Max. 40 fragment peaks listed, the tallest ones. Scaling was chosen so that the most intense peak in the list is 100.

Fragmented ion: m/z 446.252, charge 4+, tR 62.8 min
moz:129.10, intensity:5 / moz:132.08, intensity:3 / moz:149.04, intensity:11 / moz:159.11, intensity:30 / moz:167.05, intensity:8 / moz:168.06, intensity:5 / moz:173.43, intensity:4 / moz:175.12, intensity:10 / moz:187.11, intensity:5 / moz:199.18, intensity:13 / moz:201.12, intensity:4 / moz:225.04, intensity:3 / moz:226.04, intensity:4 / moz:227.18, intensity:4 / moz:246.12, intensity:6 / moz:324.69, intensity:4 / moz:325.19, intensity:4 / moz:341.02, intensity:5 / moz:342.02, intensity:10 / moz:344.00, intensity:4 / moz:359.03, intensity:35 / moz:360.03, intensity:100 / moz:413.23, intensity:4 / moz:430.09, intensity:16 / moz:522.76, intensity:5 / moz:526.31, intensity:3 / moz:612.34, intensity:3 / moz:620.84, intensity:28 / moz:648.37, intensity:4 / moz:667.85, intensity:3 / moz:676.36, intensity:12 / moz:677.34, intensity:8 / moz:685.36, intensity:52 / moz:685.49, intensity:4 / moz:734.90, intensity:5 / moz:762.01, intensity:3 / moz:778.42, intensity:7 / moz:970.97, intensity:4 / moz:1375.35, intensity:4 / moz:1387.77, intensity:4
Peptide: LLSVEGSTLREALTHR - 0.90
Molecular formula: C76H132N24O25
Explained intensity: 31%
Bond coverage: 7 of 15
Protein: Unconventional myosin-Ic (MYO1C, O00159)
Stretches of unproven order: G6-A12, T14-H15
Peak identities:
* 685.36 = y12²⁺
* 620.84 = y11²⁺
* 199.18 = a2
* 676.36 = y12-H2O²⁺
* 175.12 = y1
* 778.42 = y14²⁺
* 734.90 = y13²⁺
* 227.18 = b2
* 413.23 = y3
* 526.31 = y4

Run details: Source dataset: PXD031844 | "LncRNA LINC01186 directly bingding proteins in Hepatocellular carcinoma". This sample is of Homo sapiens origin. Conditions of this sample: strain: HepG2; material: cell lysate; extract: RNA pulldown, in-gel tryptic digest. Proteolysis was carried out with trypsin. The measurements used Orbitrap Fusion as the mass spectrometer and HCD for fragmentation.